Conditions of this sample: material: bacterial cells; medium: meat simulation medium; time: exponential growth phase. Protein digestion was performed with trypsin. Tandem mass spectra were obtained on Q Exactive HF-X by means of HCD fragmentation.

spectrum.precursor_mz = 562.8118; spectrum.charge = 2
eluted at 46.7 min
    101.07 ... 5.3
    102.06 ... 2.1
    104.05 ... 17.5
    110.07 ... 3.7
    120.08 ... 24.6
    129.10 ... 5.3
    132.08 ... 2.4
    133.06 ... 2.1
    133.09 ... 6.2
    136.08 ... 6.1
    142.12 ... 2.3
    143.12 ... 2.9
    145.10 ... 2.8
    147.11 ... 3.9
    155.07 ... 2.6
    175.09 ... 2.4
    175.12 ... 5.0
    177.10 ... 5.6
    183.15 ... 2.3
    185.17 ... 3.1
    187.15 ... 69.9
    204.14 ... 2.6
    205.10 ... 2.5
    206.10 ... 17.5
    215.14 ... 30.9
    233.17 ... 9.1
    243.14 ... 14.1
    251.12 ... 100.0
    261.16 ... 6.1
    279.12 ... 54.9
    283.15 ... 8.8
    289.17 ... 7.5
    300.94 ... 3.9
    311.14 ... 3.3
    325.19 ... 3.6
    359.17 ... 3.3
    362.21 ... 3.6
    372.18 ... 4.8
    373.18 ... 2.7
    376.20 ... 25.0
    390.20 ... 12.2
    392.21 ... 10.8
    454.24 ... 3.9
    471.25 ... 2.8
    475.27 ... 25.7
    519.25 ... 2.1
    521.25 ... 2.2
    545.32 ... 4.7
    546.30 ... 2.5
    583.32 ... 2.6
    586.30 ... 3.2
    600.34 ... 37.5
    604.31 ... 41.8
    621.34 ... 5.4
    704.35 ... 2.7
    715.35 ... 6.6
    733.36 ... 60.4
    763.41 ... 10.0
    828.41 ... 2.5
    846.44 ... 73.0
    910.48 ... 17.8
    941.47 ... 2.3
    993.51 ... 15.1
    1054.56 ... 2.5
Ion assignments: 147.11: y(1) +K; 390.20: y(3) +NE; 600.34: y(5) +PI; 763.41: y(6) +Y; 910.48: y(7) +F; 215.14: b(2) +TI; 362.21: b(3) +F; 129.10: y(1)-H2O; 373.18: y(3)-NH3; 583.32: y(5)-NH3; 187.15: a(2); 325.19: int(PIN); 454.24: int(PINE); 102.06: imm(E); 120.08: imm(F); 136.08: imm(Y)
What it could be:
- TIFYPINEK: 98%
Mods: none | Formula: C54H81N11O15 | Mass error: +15.7 ppm | Explained intensity: 28% | Observed mass: 1123.609 Da